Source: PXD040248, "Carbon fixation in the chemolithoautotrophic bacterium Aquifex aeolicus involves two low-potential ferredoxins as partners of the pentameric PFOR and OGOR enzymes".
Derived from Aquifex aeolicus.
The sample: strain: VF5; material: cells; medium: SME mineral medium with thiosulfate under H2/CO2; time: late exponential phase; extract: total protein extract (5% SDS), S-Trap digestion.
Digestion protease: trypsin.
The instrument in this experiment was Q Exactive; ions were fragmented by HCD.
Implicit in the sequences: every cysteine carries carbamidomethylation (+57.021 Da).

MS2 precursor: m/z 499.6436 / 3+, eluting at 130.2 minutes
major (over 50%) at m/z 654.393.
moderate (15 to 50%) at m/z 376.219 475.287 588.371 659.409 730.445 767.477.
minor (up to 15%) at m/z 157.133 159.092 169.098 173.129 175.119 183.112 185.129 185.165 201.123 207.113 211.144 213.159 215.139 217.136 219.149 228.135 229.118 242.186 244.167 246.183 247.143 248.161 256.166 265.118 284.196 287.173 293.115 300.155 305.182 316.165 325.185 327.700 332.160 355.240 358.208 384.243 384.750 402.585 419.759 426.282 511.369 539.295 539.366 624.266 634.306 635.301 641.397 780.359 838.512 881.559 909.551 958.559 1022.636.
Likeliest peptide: RVVALDLAALVAGTK
Posterior probability: 99%
Modifications: none
Monoisotopic mass: 1495.9086 Da
Share of listed intensity explained: 85%
Backbone bonds with an ion: 10 of 14
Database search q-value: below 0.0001
Protein match: ATP-dependent Clp protease (clpC, O67325)
Residues: 231-245
Interpreted peaks:
internal AL-CO: 157.133
internal AL: 185.129
internal LV-CO: 185.165
internal LD-CO: 201.123
internal LV: 213.159
internal VAG: 228.135
internal LD: 229.118
y_2: 248.161
internal LAA: 256.166
internal VAL: 284.196
y_3-H2O: 287.173
internal ALD: 300.155
y_3: 305.182
b_6++: 327.700
y_4-H2O: 358.208
y_4: 376.219
b_7++: 384.243
b_8++: 419.759
b_4: 426.282
y_5: 475.287
a_5: 511.369
b_5: 539.366
y_6: 588.371
y_7-H2O: 641.397
b_6: 654.393
y_7: 659.409
y_8: 730.445
b_7: 767.477
b_8: 838.512
a_9: 881.559
b_9: 909.551
y_10: 958.559
b_10: 1022.636